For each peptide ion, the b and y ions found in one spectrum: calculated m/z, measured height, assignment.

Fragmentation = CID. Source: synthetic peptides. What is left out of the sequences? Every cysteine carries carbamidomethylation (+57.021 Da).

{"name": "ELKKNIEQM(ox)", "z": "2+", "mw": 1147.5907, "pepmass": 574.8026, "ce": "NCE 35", "productMz": [166.053, 243.134, 294.112, 371.229, 423.154, 453.739, 492.280, 499.324, 510.281, 536.238, 613.367, 650.281, 726.451, 778.376, 855.493, 906.471, 983.552], "relInt": [21, 8, 42, 8, 21, 75, 42, 12, 100, 12, 17, 21, 33, 54, 46, 21, 42], "ion": ["y1", "b2", "y2", "b3", "y3", "y7(2+)", "b8(2+)", "b4", "y8(2+)", "y4", "b5", "y5", "b6", "y6", "b7", "y7", "b8"]}

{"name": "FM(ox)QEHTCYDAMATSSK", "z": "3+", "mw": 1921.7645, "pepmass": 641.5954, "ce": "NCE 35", "productMz": [234.145, 295.111, 312.655, 321.177, 345.139, 395.663, 405.687, 422.225, 423.170, 475.678, 487.218, 493.262, 552.212, 557.210, 567.234, 614.724, 617.758, 624.302, 650.242, 686.287, 689.271, 695.339, 715.762, 750.808, 751.281, 790.319, 801.805, 810.366, 814.838, 845.321, 888.355, 950.349, 973.430, 1113.413, 1133.460, 1228.440, 1234.508, 1299.477], "relInt": [4, 12, 4, 6, 4, 10, 4, 18, 8, 25, 8, 39, 20, 18, 14, 100, 29, 90, 20, 22, 18, 47, 12, 12, 65, 12, 12, 49, 73, 12, 43, 10, 31, 4, 6, 2, 2, 2], "ion": ["y2", "b2", "y6(2+)", "y3", "b5(2+)", "b6(2+)", "y8(2+)", "y4", "b3", "b7(2+)", "y9(2+)", "y5", "b4", "b8(2+)", "y10(2+)", "b9(2+)", "y11(2+)", "y6", "b10(2+)", "y12(2+)", "b5", "y7", "b11(2+)", "y13(2+)", "b12(2+)", "b6", "b13(2+)", "y8", "y14(2+)", "b14(2+)", "y15(2+)", "b7", "y9", "b8", "y10", "b9", "y11", "b10"]}

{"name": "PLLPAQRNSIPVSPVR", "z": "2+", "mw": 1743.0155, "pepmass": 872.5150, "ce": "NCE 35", "productMz": [324.228, 371.240, 421.281, 458.272, 489.280, 492.318, 545.822, 557.341, 562.830, 594.348, 620.377, 626.860, 643.883, 654.393, 662.378, 687.399, 710.905, 735.925, 767.477, 776.478, 785.459, 823.989, 854.509, 890.521, 968.552, 977.553, 1090.637, 1124.653, 1252.712, 1286.758, 1373.790, 1420.802, 1569.911], "relInt": [6, 10, 2, 12, 1, 2, 1, 3, 2, 9, 7, 4, 2, 100, 2, 4, 26, 2, 45, 13, 3, 9, 26, 6, 37, 14, 56, 2, 1, 19, 14, 4, 18], "ion": ["b3", "y3", "b4", "y4", "b9(2+)", "b5", "b10(2+)", "y5", "y10(2+)", "b11(2+)", "b6", "y11(2+)", "b12(2+)", "y6", "y12(2+)", "b13(2+)", "y13(2+)", "b14(2+)", "y7", "b7", "b15(2+)", "y15(2+)", "y8", "b8", "y9", "b9", "b10", "y10", "y11", "b12", "b13", "y13", "b15"]}

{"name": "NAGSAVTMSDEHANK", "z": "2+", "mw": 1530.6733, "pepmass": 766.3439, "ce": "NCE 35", "productMz": [261.156, 330.141, 332.193, 401.178, 466.201, 469.252, 500.246, 566.259, 598.294, 601.294, 636.270, 645.293, 673.804, 693.291, 709.322, 713.321, 732.334, 800.353, 819.367, 931.394, 934.393, 1032.442, 1063.436, 1131.510, 1200.495, 1202.547, 1271.532, 1289.579, 1346.600, 1385.575], "relInt": [3, 3, 5, 5, 2, 8, 7, 6, 12, 6, 1, 7, 37, 2, 10, 11, 2, 34, 1, 31, 6, 100, 3, 35, 11, 19, 11, 6, 6, 5], "ion": ["y2", "b4", "y3", "b5", "y8(2+)", "y4", "b6", "y10(2+)", "y5", "b7", "b13(2+)", "y12(2+)", "y13(2+)", "b14(2+)", "y14(2+)", "y6", "b8", "y7", "b9", "y8", "b10", "y9", "b11", "y10", "b12", "y11", "b13", "y12", "y13", "b14"]}

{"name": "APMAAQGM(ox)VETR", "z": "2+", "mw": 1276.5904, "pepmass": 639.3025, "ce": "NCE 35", "productMz": [276.167, 300.138, 371.175, 405.209, 418.700, 442.212, 454.219, 489.737, 504.278, 555.258, 570.270, 603.784, 627.292, 651.313, 708.334, 774.327, 836.393, 873.396, 907.430, 978.467, 1002.438, 1103.486, 1109.508], "relInt": [26, 21, 26, 16, 1, 27, 7, 1, 15, 21, 37, 66, 4, 10, 100, 7, 71, 11, 74, 49, 22, 4, 20], "ion": ["y2", "b3", "b4", "y3", "y7(2+)", "b5", "y8(2+)", "y9(2+)", "y4", "y10(2+)", "b6", "y11(2+)", "b7", "y5", "y6", "b8", "y7", "b9", "y8", "y9", "b10", "b11", "y10"]}

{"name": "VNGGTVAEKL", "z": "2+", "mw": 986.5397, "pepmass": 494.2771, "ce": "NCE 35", "productMz": [214.119, 260.197, 389.239, 428.730, 429.209, 444.743, 460.277, 528.278, 559.345, 660.393, 717.414, 728.357, 774.436, 856.452, 888.479], "relInt": [33, 50, 22, 50, 33, 11, 39, 11, 22, 11, 11, 22, 100, 11, 17], "ion": ["b2", "y2", "y3", "b9(2+)", "b5", "y9(2+)", "y4", "b6", "y5", "y6", "y7", "b8", "y8", "b9", "y9"]}

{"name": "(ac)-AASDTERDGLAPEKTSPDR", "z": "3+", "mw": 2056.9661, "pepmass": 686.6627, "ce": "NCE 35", "productMz": [272.124, 290.146, 352.190, 387.151, 416.712, 444.688, 465.238, 473.199, 474.231, 488.199, 500.757, 529.741, 557.299, 575.278, 585.809, 613.786, 643.323, 678.307, 703.373, 721.373, 773.342, 785.895, 792.879, 832.416, 836.395, 884.921, 888.369, 893.932, 929.469, 937.448, 942.435, 945.391, 972.966, 1000.506, 1058.475, 1129.512, 1170.611, 1355.607, 1483.702], "relInt": [2, 1, 7, 11, 6, 1, 100, 6, 24, 3, 35, 4, 8, 72, 58, 3, 10, 2, 32, 13, 3, 5, 7, 18, 14, 4, 42, 16, 89, 24, 70, 45, 14, 10, 39, 94, 2, 7, 1], "ion": ["b3", "y2", "y6(2+)", "b4", "y7(2+)", "b8(2+)", "y8(2+)", "b9(2+)", "y4", "b5", "y9(2+)", "b10(2+)", "y10(2+)", "y5", "y11(2+)", "b12(2+)", "y12(2+)", "b13(2+)", "y6", "y13(2+)", "b7", "y14(2+)", "b15(2+)", "y7", "b16(2+)", "b17(2+)", "b8", "y16(2+)", "y8", "y17(2+)", "b18(2+)", "b9", "y18(2+)", "y9", "b10", "b11", "y11", "b13", "b14"]}

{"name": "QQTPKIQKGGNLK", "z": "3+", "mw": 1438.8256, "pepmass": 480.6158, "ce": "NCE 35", "productMz": [187.624, 244.645, 257.124, 260.197, 292.164, 308.692, 348.706, 358.172, 372.722, 374.240, 412.735, 429.264, 431.261, 455.225, 488.283, 493.311, 505.293, 533.804, 541.838, 583.320, 590.825, 592.362, 616.378, 647.367, 696.404, 744.436, 824.462, 857.520, 952.557, 1066.600], "relInt": [2, 2, 5, 2, 4, 84, 4, 2, 26, 2, 7, 98, 2, 63, 52, 100, 2, 40, 3, 25, 2, 2, 23, 2, 27, 10, 37, 4, 2, 3], "ion": ["y3(2+)", "y5(2+)", "b2", "y2", "b5(2+)", "y6(2+)", "b6(2+)", "b3", "y7(2+)", "y3", "b7(2+)", "y8(2+)", "y4", "b4", "y5", "y9(2+)", "b9(2+)", "b10(2+)", "y10(2+)", "b5", "b11(2+)", "y11(2+)", "y6", "b12(2+)", "b6", "y7", "b7", "y8", "b8", "b10"]}

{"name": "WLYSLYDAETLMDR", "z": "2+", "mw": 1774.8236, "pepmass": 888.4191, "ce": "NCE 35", "productMz": [290.146, 300.171, 418.203, 421.186, 463.234, 534.270, 550.266, 613.790, 635.318, 663.350, 738.837, 764.361, 795.379, 826.413, 835.398, 941.440, 950.425, 1012.477, 1113.488, 1141.520, 1226.572, 1242.568, 1313.604, 1355.652, 1476.667, 1486.692, 1589.752, 1601.719], "relInt": [3, 9, 3, 14, 10, 11, 4, 2, 31, 16, 19, 20, 3, 14, 23, 8, 45, 5, 100, 8, 16, 3, 30, 4, 36, 3, 1, 2], "ion": ["y2", "b2", "y7(2+)", "y3", "b3", "y4", "b4", "y10(2+)", "y5", "b5", "y12(2+)", "y6", "y13(2+)", "b6", "y7", "b7", "y8", "b8", "y9", "b9", "y10", "b10", "y11", "b11", "y12", "b12", "y13", "b13"]}

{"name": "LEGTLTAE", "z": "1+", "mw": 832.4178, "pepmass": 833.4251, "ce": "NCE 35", "productMz": [300.155, 320.145, 401.203, 433.229, 514.287, 534.277, 591.298, 615.335, 686.372, 720.341], "relInt": [7, 5, 13, 13, 35, 7, 24, 25, 100, 5], "ion": ["b3", "y3", "b4", "y4", "b5", "y5", "y6", "b6", "b7", "y7"]}

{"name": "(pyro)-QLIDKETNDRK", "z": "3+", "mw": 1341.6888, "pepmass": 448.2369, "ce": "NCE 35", "productMz": [147.113, 152.111, 209.624, 225.123, 266.646, 303.214, 317.169, 338.207, 355.690, 381.691, 406.213, 418.241, 453.234, 503.252, 532.284, 559.794, 581.329, 598.799, 616.336, 633.331, 710.372, 762.374, 811.420, 1040.490], "relInt": [1, 15, 2, 4, 3, 15, 44, 7, 2, 13, 3, 13, 1, 100, 17, 58, 3, 4, 3, 9, 17, 11, 2, 10], "ion": ["y1", "y2(2+)", "y3(2+)", "b2", "y4(2+)", "y2", "y5(2+)", "b3", "b6(2+)", "y6(2+)", "b7(2+)", "y3", "b4", "y8(2+)", "y4", "y9(2+)", "b5", "b10(2+)", "y10(2+)", "y5", "b6", "y6", "b7", "b9"]}

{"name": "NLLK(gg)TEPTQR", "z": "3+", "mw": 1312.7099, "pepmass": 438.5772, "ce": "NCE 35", "productMz": [175.119, 228.134, 251.143, 292.182, 303.178, 315.664, 341.218, 342.706, 366.188, 404.225, 407.227, 455.753, 487.257, 501.278, 506.277, 543.799, 570.306, 583.356, 600.341, 630.321, 684.404, 731.368, 813.446], "relInt": [3, 14, 56, 5, 4, 3, 14, 6, 16, 10, 58, 3, 34, 100, 1, 62, 2, 14, 14, 3, 5, 2, 15], "ion": ["y1", "b2", "y4(2+)", "b4(2+)", "y2", "y5(2+)", "b3", "b5(2+)", "y6(2+)", "y3", "b6(2+)", "b7(2+)", "y7(2+)", "y4", "b8(2+)", "y8(2+)", "b9(2+)", "b4", "y9(2+)", "y5", "b5", "y6", "b6"]}

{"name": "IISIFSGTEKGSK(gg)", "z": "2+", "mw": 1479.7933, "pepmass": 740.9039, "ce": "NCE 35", "productMz": [227.175, 261.156, 314.207, 348.188, 382.201, 405.209, 410.712, 427.292, 454.228, 527.762, 533.304, 538.803, 567.314, 574.360, 584.304, 610.830, 627.820, 661.392, 662.347, 684.362, 718.413, 763.394, 819.461, 820.416, 907.448, 948.504, 1054.516, 1076.599, 1133.620, 1167.600, 1220.652, 1254.632], "relInt": [8, 22, 15, 13, 8, 17, 5, 9, 6, 20, 28, 8, 9, 12, 9, 15, 92, 14, 32, 64, 62, 29, 11, 79, 93, 14, 100, 13, 7, 12, 32, 38], "ion": ["b2", "y1", "b3", "y2", "y6(2+)", "y3", "y7(2+)", "b4", "y8(2+)", "y9(2+)", "y4", "b10(2+)", "b11(2+)", "b5", "y10(2+)", "b12(2+)", "y11(2+)", "b6", "y5", "y12(2+)", "b7", "y6", "b8", "y7", "y8", "b9", "y9", "b10", "b11", "y10", "b12", "y11"]}

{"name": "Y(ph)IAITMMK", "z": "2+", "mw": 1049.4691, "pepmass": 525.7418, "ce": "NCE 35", "productMz": [278.153, 357.121, 409.194, 428.158, 510.241, 541.242, 623.326, 642.290, 694.363, 773.330, 904.371], "relInt": [2, 32, 5, 38, 61, 20, 25, 2, 100, 3, 7], "ion": ["y2", "b2", "y3", "b3", "y4", "b4", "y5", "b5", "y6", "b6", "b7"]}